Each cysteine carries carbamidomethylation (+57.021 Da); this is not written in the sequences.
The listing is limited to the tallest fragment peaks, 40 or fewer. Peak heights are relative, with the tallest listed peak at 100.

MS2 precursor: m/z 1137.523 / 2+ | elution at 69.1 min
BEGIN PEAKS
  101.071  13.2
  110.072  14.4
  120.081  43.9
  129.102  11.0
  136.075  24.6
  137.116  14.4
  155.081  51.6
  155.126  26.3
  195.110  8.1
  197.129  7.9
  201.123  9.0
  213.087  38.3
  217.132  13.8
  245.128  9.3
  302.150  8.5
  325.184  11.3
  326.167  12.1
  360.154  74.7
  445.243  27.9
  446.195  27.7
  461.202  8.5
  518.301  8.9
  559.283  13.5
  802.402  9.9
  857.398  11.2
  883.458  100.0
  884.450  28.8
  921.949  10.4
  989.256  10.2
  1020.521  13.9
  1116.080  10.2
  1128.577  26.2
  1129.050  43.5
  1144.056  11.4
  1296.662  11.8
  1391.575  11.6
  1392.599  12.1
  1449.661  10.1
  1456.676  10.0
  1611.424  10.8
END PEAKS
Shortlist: {"FPDITEDCYLHPNILCMK[Label:13C(6)15N(2)]": 0.99}
Mods: a heavy SILAC label on K18; Chemical formula: C94[13C]6H152N22[15N]2O30S3; Calculated mass: 2273.0410 Da; Share of listed intensity explained: 57%; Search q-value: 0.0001; Species: Homo sapiens; Measured neutral mass: 2273.031 Da; Residues the ladder does not order: F1-P2, I4-D7, Y9-L10, P12-I14, C16-M17
Assigned peaks:
110.072: imm H
120.081: imm F
136.075: imm Y
137.116: y1-H2O
155.126: y1
213.087: PD internal
217.132: a2
245.128: b2
325.184: PNI internal
326.167: PDI internal
360.154: b3
446.195: y3
559.283: y4
883.458: y7
1020.521: y8
1296.662: y10
1391.575: b11
1456.676: y11

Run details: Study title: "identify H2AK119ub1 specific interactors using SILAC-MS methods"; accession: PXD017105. Taxon: Homo sapiens. Experimental condition: strain: HEK293T; material: nuclear extract pull-down; extract: mononucleosome pull-down, in-gel digest; bait: H2AK119ub1 mononucleosome and unmodified H2A mononucleosome mixed. Enzymatic digestion was performed using trypsin. For these measurements the instrument was Q Exactive and fragmentation was done by HCD.